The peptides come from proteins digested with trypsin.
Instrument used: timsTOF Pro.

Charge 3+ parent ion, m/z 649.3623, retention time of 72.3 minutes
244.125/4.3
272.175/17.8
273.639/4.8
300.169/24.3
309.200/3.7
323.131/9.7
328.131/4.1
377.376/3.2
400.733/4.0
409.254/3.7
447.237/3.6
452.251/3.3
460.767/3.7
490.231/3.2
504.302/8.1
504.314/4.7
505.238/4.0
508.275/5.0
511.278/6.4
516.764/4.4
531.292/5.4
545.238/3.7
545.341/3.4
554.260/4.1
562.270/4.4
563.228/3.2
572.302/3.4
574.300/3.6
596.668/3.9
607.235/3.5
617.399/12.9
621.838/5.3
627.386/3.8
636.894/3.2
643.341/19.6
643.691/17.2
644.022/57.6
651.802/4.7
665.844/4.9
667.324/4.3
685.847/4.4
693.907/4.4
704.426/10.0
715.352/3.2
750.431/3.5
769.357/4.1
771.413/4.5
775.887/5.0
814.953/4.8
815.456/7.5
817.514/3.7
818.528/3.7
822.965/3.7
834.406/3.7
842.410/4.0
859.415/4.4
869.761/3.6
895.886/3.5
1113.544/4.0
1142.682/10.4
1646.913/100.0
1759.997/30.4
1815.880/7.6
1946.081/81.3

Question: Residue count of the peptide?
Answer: Number of residues: 16.

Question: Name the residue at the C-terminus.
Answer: Lysine (K)

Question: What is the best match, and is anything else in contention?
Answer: WLFDNKPLDISLTQKK - high

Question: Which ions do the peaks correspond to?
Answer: 272.175 = a2, 300.169 = b2, 309.200 = y5++, 409.254 = y7++, 447.237 = b3, 490.231 = internal-LFDN, 504.314 = y4, 505.238 = internal-FDNK, 562.270 = b4, 617.399 = y5, 621.838 = b10++, 627.386 = y11-NH3++, 643.691 = p-NH3+++, 704.426 = y6, 750.431 = y13++, 814.953 = y14-H2O++, 815.456 = y14-NH3++, 817.514 = y7, 1142.682 = y10, 1646.913 = y14, 1759.997 = y15, 1946.081 = p

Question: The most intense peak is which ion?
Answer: m/z 1646.913 = y14; the last 14 residues (FDNKPLDISLTQKK), charge 1+.